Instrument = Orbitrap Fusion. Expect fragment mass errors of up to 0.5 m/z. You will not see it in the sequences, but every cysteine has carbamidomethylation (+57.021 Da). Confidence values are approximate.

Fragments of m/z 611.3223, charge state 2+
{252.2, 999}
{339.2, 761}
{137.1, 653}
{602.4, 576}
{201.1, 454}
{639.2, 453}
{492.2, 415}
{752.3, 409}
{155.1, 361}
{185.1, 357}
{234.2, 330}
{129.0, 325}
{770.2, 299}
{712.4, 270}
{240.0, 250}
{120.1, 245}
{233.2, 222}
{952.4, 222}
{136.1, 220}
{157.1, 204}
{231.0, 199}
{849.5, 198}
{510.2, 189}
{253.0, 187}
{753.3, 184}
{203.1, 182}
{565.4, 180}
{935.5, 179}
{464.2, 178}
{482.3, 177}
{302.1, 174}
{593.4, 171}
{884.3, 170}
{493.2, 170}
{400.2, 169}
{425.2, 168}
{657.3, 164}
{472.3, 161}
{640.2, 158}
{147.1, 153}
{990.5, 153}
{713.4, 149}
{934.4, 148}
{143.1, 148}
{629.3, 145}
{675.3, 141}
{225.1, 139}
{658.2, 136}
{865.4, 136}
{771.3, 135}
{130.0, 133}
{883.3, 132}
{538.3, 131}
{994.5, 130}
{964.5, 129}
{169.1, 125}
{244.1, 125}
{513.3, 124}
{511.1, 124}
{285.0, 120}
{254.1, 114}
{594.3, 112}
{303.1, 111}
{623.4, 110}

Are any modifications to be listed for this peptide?
Yes. Reportable: a heavy SILAC label on K10.

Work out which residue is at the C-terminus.
K = lysine.

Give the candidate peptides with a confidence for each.
EQDHFLISPK(+8)
Est. probability: 99%
Runners-up: none

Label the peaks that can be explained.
{"imm. F": 120.1, "y1-H2O": 137.1, "y1": 155.1, "y2-H2O": 234.2, "b2-H2O": 240.0, "y2": 252.2, "y3": 339.2, "y7++": 425.2, "b4-H2O": 492.2, "b4": 510.2, "y5": 565.4, "prec-H2O++": 602.4, "a5": 629.3, "b5-H2O": 639.2, "b5": 657.3, "y6": 712.4, "y6 iso1": 713.4, "b6-H2O": 752.3, "b6": 770.2, "b6 iso1": 771.3, "y7": 849.5, "b7-H2O": 865.4, "b7": 883.3, "b8-H2O": 952.4, "y8": 964.5}

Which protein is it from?
Beta-adducin (ADD2, P35612), residues 164 to 173.

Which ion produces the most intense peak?
The peak at m/z 252.2 belongs to y2, i.e. the last 2 residues (PK), charge 1+.